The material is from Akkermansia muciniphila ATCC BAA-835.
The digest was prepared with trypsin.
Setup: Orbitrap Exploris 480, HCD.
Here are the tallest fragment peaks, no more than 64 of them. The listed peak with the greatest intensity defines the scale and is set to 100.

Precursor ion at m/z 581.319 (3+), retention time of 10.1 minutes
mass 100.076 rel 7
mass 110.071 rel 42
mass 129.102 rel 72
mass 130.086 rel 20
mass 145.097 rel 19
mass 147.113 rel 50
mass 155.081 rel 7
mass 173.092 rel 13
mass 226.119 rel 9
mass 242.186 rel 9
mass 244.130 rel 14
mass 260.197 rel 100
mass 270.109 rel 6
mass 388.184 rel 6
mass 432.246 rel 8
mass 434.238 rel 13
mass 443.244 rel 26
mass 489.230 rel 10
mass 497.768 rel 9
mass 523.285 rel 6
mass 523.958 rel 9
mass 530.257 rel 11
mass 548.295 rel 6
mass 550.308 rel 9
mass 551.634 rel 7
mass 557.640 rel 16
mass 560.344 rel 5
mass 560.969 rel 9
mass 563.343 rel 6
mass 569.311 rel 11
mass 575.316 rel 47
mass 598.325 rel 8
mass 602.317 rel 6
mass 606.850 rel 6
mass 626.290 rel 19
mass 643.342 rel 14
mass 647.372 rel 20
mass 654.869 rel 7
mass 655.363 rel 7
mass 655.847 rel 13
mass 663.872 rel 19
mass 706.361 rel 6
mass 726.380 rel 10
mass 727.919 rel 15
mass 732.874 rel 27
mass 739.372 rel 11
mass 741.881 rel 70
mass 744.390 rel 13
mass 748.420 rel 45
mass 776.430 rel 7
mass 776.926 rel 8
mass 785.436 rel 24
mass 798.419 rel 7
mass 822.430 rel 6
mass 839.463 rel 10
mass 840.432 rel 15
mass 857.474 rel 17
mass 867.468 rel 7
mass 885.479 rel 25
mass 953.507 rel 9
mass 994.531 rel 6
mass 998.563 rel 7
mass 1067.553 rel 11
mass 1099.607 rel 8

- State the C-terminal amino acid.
  That is lysine (K).

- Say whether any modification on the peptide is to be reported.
  Nope.

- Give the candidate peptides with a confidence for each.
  {"ATDKNITIHTSKGDIK": "99%"}

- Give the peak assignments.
  y1 = 147.113, y2 = 260.197, y4 = 432.246, y5 = 560.344, y6 = 647.372, y7 = 748.420, y8 = 885.479, y8 2+ = 443.244, y9 = 998.563, y10 = 1099.607, y10 2+ = 550.308, y11 2+ = 606.850, y12 2+ = 663.872, y13 2+ = 727.919, y14 2+ = 785.436, y14 3+ = 523.958, y15 3+ = 557.640, b2 = 173.092, b5 = 530.257, b6 = 643.342, b7 = 744.390, b8 = 857.474, b9 = 994.531, b9 2+ = 497.768, b10 2+ = 548.295, b14 2+ = 741.881, b15 2+ = 798.419, y1-H2O = 129.102, y1-NH3 = 130.086, y2-H2O = 242.186, y8-H2O = 867.468, y8-H2O 2+ = 434.238, y12-H2O 2+ = 654.869, y12-NH3 2+ = 655.363, y14-H2O 2+ = 776.430, y14-NH3 2+ = 776.926, b2-H2O = 155.081, b3-H2O = 270.109, b7-H2O = 726.380, b8-H2O = 839.463, b14-H2O 2+ = 732.874, a2 = 145.097, p-H2O 3+ = 575.316, DK internal = 244.130, SKGD internal = 388.184, immonium H = 110.071